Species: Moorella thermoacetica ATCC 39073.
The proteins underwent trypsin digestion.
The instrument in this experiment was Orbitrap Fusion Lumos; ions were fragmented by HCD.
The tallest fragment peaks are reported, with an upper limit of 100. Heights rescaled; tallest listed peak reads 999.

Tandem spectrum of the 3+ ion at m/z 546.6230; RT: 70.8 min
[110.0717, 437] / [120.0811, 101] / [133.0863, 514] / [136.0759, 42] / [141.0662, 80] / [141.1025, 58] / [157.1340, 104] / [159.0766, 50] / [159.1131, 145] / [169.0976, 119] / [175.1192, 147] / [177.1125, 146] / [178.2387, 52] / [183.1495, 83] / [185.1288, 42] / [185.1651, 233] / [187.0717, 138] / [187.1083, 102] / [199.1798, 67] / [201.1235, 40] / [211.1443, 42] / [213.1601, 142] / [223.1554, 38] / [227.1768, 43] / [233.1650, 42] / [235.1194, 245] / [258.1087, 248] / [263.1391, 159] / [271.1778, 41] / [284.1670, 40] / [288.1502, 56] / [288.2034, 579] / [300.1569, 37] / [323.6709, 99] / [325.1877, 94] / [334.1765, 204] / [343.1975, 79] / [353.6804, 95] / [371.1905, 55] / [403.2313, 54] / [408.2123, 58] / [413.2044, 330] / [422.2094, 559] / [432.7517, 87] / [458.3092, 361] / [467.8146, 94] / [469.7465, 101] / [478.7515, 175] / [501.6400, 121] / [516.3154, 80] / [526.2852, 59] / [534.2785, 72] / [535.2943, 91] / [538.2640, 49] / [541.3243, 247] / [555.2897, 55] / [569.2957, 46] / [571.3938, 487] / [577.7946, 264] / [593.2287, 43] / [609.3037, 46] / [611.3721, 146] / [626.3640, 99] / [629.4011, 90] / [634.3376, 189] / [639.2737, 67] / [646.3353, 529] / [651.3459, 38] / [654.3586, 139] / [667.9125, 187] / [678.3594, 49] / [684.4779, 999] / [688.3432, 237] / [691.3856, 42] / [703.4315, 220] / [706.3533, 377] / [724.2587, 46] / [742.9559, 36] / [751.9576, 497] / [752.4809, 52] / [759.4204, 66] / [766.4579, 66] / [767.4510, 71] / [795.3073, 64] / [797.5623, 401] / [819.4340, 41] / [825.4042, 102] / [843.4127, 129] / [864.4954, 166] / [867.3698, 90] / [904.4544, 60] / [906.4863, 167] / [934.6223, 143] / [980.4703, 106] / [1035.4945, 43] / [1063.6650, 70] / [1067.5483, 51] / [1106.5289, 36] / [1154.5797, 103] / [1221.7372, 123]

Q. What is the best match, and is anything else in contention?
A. ADAIISGDEHLIDLR
Estimated confidence: very strong, 99%
Not ruled out: n/a

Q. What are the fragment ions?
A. 288.20 -> y2, 110.07 -> Imm-H, 577.79 -> y10++, 258.11 -> b3, 634.34 -> y11++, 175.12 -> y1, 187.07 -> b2, 1154.58 -> y10, 629.40 -> y5, 516.32 -> y4, 343.20 -> a4, 534.28 -> y9++, 766.46 -> y6, 371.19 -> b4, 403.23 -> y3, 1067.55 -> y9, 159.08 -> a2, 271.18 -> y2-NH3, 819.43 -> p++
Likely also present: SVFLPGVMSR (2+, m/z 546.80): 187.11 -> b2, 334.18 -> b3, 646.34 -> y6, 759.42 -> y7, 906.49 -> y8